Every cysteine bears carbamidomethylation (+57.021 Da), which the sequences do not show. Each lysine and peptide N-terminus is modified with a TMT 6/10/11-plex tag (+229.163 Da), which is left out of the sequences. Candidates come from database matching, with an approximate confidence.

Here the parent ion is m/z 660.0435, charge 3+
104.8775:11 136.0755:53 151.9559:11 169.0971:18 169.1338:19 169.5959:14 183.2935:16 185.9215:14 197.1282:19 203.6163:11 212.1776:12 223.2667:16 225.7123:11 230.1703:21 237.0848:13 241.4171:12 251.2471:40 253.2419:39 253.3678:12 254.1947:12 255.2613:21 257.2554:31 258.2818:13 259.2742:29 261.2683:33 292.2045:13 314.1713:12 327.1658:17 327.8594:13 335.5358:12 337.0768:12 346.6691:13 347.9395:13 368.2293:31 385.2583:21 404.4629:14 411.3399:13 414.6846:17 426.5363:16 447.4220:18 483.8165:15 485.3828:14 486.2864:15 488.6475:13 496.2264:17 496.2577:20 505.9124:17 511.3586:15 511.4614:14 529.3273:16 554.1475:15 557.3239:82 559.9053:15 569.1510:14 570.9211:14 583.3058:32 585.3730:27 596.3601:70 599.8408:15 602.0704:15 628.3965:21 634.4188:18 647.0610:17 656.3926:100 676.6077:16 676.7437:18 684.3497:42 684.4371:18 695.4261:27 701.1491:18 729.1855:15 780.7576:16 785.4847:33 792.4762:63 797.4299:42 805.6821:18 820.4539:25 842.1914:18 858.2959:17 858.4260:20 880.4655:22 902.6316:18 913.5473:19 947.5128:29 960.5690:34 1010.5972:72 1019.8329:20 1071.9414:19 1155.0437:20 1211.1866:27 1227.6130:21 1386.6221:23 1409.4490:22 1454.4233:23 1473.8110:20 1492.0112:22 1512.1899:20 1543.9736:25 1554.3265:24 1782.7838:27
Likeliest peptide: GAAGAVYQAPAPVYGK, 99%
Monoisotopic mass: 1977.1089 Da; Error: -0.1 ppm; Intensity explained: 24%; Bond coverage: 8 of 15; Taxon: Mytilus galloprovincialis; Neutral mass: 1977.109 Da; Order taken from the database: G1-G4, Y7-Q8, P10-A11, Y14-K16
Peak assignments:
y3: 596.3601
y4: 695.4261
y5: 792.4762
y7: 960.5690
b4: 486.2864
b5: 557.3239
b6: 656.3926
b8: 947.5128
a5: 529.3273
a6: 628.3965
Y immonium: 136.0755
whole tag: 230.1703
Likely also present: HTDTLTAPQTVSLPLR [z=3] - y3 385.2583, b3 583.3058, y5 585.3730, b4 684.3497, y6 684.4371, y7 785.4847, b5 797.4299, y8 913.5473, y9 1010.5972

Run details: Sample source (organism): Mytilus galloprovincialis. Recorded for this sample: run type: fraction series; material: gills; mixed conditions: control, solvent control (acetone) and TDCPP 10 µg/L at 7 and 28 days; extract: high pH reversed-phase peptide fraction; fraction: fraction 5. enzyme=trypsin. These spectra were measured on LTQ Orbitrap Elite.